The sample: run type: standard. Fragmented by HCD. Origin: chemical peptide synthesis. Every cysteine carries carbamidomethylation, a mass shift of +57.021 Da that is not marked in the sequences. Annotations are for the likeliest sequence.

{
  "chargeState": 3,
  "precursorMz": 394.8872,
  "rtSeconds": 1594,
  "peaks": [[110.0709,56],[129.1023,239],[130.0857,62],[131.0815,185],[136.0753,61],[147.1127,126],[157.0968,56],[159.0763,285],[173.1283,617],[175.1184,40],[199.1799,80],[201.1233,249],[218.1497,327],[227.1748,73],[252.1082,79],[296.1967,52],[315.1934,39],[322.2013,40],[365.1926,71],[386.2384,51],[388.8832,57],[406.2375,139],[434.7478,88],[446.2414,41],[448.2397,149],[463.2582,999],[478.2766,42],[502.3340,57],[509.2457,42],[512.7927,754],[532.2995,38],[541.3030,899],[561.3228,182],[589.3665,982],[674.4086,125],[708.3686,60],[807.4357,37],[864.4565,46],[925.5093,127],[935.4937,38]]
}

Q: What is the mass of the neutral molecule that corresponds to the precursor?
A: Mass (neutral) 1181.640 Da, computed as (m/z − 1.00728) × 3.

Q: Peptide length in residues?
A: 12 residues.

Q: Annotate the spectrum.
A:
y1	147.1127
y2	218.1497
y4	448.2397
y5	561.3228
y6	674.4086
y7++	406.2375
y8++	434.7478
y9	925.5093
y9++	463.2582
y10++	512.7927
y11++	541.3030
b2	159.0763
b6	509.2457
y1-H2O	129.1023
y1-NH3	130.0857
y2-NH3	201.1233
y11-H2O++	532.2995
a2	131.0815
precursor-H2O+++	388.8832
internal GV	157.0968
internal LL-CO	199.1799
internal LL	227.1748
internal GGH	252.1082
internal GGHL	365.1926
imm(H)	110.0709

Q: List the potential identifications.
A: TGVGGHLLTEAK (confidence 99%)